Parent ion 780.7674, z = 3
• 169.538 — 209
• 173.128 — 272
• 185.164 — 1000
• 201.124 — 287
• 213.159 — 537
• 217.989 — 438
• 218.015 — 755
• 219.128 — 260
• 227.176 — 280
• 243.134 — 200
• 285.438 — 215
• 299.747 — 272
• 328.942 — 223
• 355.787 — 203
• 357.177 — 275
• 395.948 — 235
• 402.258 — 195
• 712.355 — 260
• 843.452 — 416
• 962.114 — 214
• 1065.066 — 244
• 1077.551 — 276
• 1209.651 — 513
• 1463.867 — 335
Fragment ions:
- 712.355: y6
- 1209.651: y11
- 843.452: y15^2
- 213.159: b2
- 185.164: a2
Best hit: LVLSLEPLEHPLISSPSFFSK
Est. probability: 0.60
Runners-up: n/a

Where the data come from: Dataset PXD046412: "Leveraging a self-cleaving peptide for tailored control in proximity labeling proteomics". Species sampled: Homo sapiens. Experimental condition: material: cells; extract: streptavidin pull-down of biotinylated proteins. Proteolytic enzyme: trypsin. Spectra from Q Exactive HF. These are deconvoluted peaks, so an ion of higher charge, the precursor included, can appear at its 1+ m/z.